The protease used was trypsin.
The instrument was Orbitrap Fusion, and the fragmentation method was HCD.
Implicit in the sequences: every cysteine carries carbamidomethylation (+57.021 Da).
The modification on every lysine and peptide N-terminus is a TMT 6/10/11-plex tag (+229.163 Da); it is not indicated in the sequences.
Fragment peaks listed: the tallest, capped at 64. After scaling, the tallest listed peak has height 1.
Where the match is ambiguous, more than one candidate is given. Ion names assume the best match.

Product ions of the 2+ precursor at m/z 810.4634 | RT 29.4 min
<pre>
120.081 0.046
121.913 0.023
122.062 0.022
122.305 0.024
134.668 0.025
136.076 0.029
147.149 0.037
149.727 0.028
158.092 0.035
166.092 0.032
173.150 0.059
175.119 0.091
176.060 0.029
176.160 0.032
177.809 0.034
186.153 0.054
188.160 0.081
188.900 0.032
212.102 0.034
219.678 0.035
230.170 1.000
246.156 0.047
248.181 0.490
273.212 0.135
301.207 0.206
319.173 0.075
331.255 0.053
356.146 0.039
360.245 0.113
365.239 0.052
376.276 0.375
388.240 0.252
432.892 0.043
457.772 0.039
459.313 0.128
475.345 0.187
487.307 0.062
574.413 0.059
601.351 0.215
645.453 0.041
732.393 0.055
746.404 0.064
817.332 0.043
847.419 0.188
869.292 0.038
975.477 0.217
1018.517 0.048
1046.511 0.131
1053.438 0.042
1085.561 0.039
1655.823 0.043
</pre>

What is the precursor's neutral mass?
Computed: 1618.912 Da. Method: (m/z − 1.00728) × 2.

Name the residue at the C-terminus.
That is lysine (K).

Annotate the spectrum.
| m/z | ion |
|---|---|
| 376.28 | y1 +K |
| 475.35 | y2 +V |
| 574.41 | y3 +V |
| 645.45 | y4 +A |
| 301.21 | b1 +A |
| 388.24 | b2 +S |
| 487.31 | b3 +V |
| 601.35 | b4 +N |
| 732.39 | b5 +M |
| 847.42 | b6 +D |
| 975.48 | b7 +Q |
| 1046.51 | b8 +A |
| 273.21 | a1 |
| 360.25 | a2 |
| 459.31 | a3 |
| 1018.52 | a8 |
| 230.17 | whole tag |

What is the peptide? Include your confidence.
ASVNMDQAVVK
Assignment confidence: near certain, 99%

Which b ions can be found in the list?
b1, b2, b3, b4, b5, b6, b7 and b8.

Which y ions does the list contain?
y1, y2, y3 and y4.

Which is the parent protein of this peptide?
Disks large-associated protein 1 (Dlgap1, P97836), residues 301 to 311.